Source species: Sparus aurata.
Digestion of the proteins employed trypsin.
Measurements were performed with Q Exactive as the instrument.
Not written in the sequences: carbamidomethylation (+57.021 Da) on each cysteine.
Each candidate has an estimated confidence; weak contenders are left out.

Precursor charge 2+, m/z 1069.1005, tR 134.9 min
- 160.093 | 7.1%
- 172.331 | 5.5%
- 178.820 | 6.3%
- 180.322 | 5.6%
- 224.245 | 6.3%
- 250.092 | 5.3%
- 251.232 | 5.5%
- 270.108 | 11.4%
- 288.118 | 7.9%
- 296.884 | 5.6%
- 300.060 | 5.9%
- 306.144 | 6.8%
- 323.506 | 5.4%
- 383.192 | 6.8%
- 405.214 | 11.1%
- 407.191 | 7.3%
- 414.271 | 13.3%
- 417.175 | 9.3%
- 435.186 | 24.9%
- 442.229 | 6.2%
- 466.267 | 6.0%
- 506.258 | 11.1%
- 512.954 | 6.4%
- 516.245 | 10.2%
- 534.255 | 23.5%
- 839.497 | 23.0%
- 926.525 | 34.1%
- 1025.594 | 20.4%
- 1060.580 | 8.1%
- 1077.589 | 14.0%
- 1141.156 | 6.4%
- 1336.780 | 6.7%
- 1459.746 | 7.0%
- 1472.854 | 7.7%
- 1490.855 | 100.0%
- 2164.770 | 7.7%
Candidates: {"ESAFVIPGPTLVSPVQTPIGK": "90%"}
PTMs: none
Molecular formula: C99H161N23O29
Calculated mass: 2136.1831 Da
Precursor error: +1.6 ppm
Intensity explained: 75%
Bond coverage: 9 of 20
Protein: Deaminated glutathione amidase (NIT1, A0A671VH45)
Organism: Sparus aurata
Precursor neutral mass: 2136.186 Da
Explained peaks:
- 160.093 | 7.1% "n/a"
- 172.331 | 5.5% "n/a"
- 178.820 | 6.3% "n/a"
- 180.322 | 5.6% "n/a"
- 224.245 | 6.3% "n/a"
- 250.092 | 5.3% "n/a"
- 251.232 | 5.5% "n/a"
- 270.108 | 11.4% "b3-H2O"
- 288.118 | 7.9% "b3"
- 296.884 | 5.6% "n/a"
- 300.060 | 5.9% "n/a"
- 306.144 | 6.8% "int SAF"
- 323.506 | 5.4% "n/a"
- 383.192 | 6.8% "n/a"
- 405.214 | 11.1% "int SAFV"
- 407.191 | 7.3% "a4"
- 414.271 | 13.3% "y4"
- 417.175 | 9.3% "b4-H2O"
- 435.186 | 24.9% "b4"
- 442.229 | 6.2% "n/a"
- 466.267 | 6.0% "int PGPTL"
- 506.258 | 11.1% "a5"
- 512.954 | 6.4% "n/a"
- 516.245 | 10.2% "b5-H2O"
- 534.255 | 23.5% "b5"
- 839.497 | 23.0% "y8"
- 926.525 | 34.1% "y9"
- 1025.594 | 20.4% "y10"
- 1060.580 | 8.1% "prec-NH3++"
- 1077.589 | 14.0% "n/a"
- 1141.156 | 6.4% "n/a"
- 1336.780 | 6.7% "y13"
- 1459.746 | 7.0% "n/a"
- 1472.854 | 7.7% "y15-H2O"
- 1490.855 | 100.0% "y15"
- 2164.770 | 7.7% "n/a"